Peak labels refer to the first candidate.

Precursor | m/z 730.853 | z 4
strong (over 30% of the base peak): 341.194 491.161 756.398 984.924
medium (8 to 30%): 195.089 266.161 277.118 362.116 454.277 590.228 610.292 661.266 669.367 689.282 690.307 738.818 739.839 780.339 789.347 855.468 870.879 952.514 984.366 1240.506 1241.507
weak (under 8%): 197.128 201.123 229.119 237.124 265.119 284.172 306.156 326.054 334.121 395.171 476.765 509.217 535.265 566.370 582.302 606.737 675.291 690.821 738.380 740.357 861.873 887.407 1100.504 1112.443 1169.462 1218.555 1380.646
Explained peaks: y2 +HK (284.172), y3 +G (341.194), y4 +I (454.277), y6 +SQ (669.367), y7 +S (756.398), y8 +V (855.468), y9 +P (952.514), y9(2+) (476.765), b3 +C[+39.9949]AF (362.116), b4 +E (491.161), b5 +V (590.228), b6 +A (661.266), b10 (1112.443), b11 +G (1169.462), b12 +A (1240.506), b13(2+) +H (689.282), b14(2+) +V (738.818), b15(2+) +T (789.347), b16(2+) +Y (870.879), b18(2+) +ID (984.924), y2-H2O (266.161), y7-H2O (738.380), y11-NH3(2+) (582.302), b16-H2O(2+) (861.873), a3 (334.121), int GH (195.089), int PV (197.128), int VT (201.123), int EV (229.119), int TY-CO (237.124), int TY (265.119), int FE (277.118), b12+i (1241.507)
Candidate peptides: {"C[+39.9949]AFEVAAHDQGAHVTYIDPVSSQIGHK": "70%"}
Measured neutral mass: 2919.383 Da

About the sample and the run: Digestion protease: trypsin. Data were collected with HCD fragmentation on Q Exactive.